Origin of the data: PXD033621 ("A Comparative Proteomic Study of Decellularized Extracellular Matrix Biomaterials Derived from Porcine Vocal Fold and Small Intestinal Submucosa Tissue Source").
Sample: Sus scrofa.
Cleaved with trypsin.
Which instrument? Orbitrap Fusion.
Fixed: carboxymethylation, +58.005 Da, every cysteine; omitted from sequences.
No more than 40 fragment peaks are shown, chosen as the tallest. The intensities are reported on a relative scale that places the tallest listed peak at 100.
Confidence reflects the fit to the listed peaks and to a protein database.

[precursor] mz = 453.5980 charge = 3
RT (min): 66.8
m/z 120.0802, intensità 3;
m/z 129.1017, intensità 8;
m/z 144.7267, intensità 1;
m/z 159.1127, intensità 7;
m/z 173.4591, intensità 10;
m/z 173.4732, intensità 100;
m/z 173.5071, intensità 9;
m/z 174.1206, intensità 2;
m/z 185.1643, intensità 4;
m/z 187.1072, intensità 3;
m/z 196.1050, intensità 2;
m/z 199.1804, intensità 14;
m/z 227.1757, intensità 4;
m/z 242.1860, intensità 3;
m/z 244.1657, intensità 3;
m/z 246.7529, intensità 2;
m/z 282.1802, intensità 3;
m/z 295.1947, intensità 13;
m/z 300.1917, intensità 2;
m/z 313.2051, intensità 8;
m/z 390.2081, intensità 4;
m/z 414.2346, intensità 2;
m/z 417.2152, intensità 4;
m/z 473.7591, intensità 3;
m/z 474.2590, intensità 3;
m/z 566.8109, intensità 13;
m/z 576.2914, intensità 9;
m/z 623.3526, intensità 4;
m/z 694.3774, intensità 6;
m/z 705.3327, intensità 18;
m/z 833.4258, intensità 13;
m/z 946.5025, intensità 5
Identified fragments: y4+ (390.2081), y5+ (576.2914), y6+ (705.3327), y7+ (833.4258), y7++ (417.2152), y8+ (946.5025), y8++ (473.7591), y10++ (566.8109), y11++ (623.3526), b2+ (227.1757), a2+ (199.1804), int(LSV-H2O) (282.1802), int(LSV) (300.1917), y8++ isotope (474.2590)
Peptide call: ILSVIKEWGTGR - 0.99
Elemental formula: C62H103N17O17 | Bond coverage: 7 of 11 | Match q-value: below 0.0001 | Measured neutral mass: 1357.772 Da